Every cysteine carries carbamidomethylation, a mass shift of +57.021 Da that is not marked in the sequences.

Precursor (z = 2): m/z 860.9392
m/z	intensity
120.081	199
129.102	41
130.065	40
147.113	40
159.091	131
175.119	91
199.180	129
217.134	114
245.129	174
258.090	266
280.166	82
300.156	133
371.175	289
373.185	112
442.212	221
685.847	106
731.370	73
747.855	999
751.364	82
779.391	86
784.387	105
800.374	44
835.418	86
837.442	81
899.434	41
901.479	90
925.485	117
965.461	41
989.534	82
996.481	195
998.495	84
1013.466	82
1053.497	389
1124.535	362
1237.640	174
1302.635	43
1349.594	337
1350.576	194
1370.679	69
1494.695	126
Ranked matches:
#1 LIPCLAGPDAFYVER (confident)
PTMs: only the fixed ones | Calculated mass: 1719.8654 Da | Error: -0.9 ppm | Intensity explained: 58%
Assignments:
y1	175.119
y6	784.387
y7	899.434
y8	996.481
y9	1053.497
y10	1124.535
y11	1237.640
y13	1494.695
y13++	747.855
a2	199.180
PC internal	258.090
IPC internal	371.175
PCLA internal	442.212
imm F	120.081

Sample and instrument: The sample under study is from Homo sapiens. Conditions of this sample: strain: U2OS; treatment: hydroxyurea; time: 2 h; extract: His10-SUMO-2 conjugate purification (denaturing). Proteins were digested with trypsin. The technique used to fragment the peptides was HCD.